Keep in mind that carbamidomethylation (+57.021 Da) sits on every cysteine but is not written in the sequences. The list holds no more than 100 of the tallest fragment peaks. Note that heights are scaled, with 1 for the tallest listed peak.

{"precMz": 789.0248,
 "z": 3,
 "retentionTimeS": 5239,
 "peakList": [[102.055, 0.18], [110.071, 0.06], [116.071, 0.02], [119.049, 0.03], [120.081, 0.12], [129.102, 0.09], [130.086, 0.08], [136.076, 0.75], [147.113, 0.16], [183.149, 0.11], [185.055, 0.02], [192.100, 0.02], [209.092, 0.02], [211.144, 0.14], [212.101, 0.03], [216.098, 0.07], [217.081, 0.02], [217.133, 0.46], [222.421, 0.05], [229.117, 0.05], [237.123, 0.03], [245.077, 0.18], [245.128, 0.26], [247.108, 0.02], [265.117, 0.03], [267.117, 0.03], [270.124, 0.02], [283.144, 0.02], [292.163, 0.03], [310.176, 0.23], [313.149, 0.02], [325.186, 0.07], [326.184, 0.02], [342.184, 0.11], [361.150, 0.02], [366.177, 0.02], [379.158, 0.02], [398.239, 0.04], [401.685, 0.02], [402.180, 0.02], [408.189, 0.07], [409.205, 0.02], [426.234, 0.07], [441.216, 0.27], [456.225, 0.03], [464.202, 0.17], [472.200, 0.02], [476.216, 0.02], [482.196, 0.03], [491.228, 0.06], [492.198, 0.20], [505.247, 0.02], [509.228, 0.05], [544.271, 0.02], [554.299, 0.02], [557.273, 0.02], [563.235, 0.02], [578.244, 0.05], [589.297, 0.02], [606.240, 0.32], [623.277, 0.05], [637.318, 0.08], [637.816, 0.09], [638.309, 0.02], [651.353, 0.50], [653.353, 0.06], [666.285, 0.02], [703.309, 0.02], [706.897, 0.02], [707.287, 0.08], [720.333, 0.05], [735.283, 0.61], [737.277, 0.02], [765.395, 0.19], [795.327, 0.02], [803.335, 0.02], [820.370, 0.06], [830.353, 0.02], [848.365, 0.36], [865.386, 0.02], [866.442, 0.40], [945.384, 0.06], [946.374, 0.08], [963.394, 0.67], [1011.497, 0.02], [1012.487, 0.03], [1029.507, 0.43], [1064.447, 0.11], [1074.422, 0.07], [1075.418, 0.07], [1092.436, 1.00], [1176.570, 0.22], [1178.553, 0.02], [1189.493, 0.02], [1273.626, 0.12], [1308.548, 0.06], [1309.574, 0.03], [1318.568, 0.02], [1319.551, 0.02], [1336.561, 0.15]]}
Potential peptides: {"[-17.0265]-QWGHNELDEPFYTNPIMYK": "99%"}
Precursor error: +0.2 ppm | Matched intensity: 92% | Source protein: 2-oxoadipate dehydrogenase complex component E1 (DHTKD1, Q96HY7) | Position in protein: 432-450 | Organism: Homo sapiens
Ions assigned: {"imm. E": 102.055, "imm. H": 110.071, "imm. F": 120.081, "y1-H2O": 129.102, "y1-NH3": 130.086, "imm. Y": 136.076, "y1": 147.113, "int. PI-CO": 183.149, "int. PI": 211.144, "int. NP": 212.101, "int. TN": 216.098, "int. DE-CO": 217.081, "int. PF-CO": 217.133, "int. LD": 229.117, "int. YT-CO": 237.123, "int. DE": 245.077, "int. PF": 245.128, "int. YT-H2O": 247.108, "int. YT": 265.117, "a2": 270.124, "y2-H2O": 292.163, "y2": 310.176, "int. TNP": 313.149, "int. NPI": 325.186, "int. PIM": 342.184, "int. YTN-H2O": 361.150, "int. YTN": 379.158, "int. PFY": 408.189, "int. TNPI": 426.234, "y3": 441.216, "int. NPIM": 456.225, "a4": 464.202, "int. NELD": 472.200, "int. YTNP": 476.216, "b8^2+": 482.196, "b4": 492.198, "int. PIMY": 505.247, "y4": 554.299, "a5": 578.244, "b5": 606.240, "int. PFYTN": 623.277, "y10^2+": 637.318, "y10^2+ M+1": 637.816, "y5": 651.353, "a6": 707.287, "int. PFYTNP": 720.333, "b6": 735.283, "y6": 765.395, "a7": 820.370, "b7-H2O": 830.353, "b7": 848.365, "y7": 866.442, "b8-H2O": 945.384, "b8-NH3": 946.374, "b8": 963.394, "y8-H2O": 1011.497, "y8-NH3": 1012.487, "y8": 1029.507, "a9": 1064.447, "b9-H2O": 1074.422, "b9-NH3": 1075.418, "b9": 1092.436, "y9": 1176.570, "b10": 1189.493, "y10": 1273.626, "b11": 1336.561}

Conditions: Sample organism: Homo sapiens. The sample: material: liver tissue; method: LC-MS/MS, Q Exactive HF. For digestion, trypsin was used. Frag. method: HCD.